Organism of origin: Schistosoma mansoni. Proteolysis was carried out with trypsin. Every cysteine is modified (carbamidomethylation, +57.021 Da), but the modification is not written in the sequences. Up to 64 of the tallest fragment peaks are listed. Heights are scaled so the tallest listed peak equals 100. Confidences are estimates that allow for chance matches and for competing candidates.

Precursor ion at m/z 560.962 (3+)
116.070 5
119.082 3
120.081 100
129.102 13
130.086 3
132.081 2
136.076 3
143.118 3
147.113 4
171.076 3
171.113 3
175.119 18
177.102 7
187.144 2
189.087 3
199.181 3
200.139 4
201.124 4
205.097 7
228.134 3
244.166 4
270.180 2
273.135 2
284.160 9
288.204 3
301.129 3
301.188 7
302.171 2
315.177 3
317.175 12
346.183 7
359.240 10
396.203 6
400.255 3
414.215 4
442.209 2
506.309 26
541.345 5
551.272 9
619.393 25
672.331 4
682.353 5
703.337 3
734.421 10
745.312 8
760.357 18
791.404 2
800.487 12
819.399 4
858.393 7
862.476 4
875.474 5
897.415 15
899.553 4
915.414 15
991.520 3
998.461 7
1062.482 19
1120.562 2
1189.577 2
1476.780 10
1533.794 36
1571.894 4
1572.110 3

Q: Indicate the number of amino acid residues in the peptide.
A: Residue count: 14.

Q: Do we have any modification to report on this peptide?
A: The answer is no.

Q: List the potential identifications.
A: FGISREEQDLFALR
Posterior probability: 0.99

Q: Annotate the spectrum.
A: y1 (175.12); y2 (288.20); y3 (359.24); y4 (506.31); y5 (619.39); y6 (734.42); y7 (862.48); y8 (991.52); y9 (1120.56); y11^2 (682.35); y12 (1476.78); y13 (1533.79); b2 (205.10); b7 (819.40); b9 (1062.48); a2 (177.10); a7 (791.40); int(GI-CO) (143.12); int(GI) (171.11); int(IS) (201.12); immonium F (120.08)

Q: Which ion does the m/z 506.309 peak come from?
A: For m/z 506.309, the assignment is y4: the last 4 residues (FALR), charge 1+.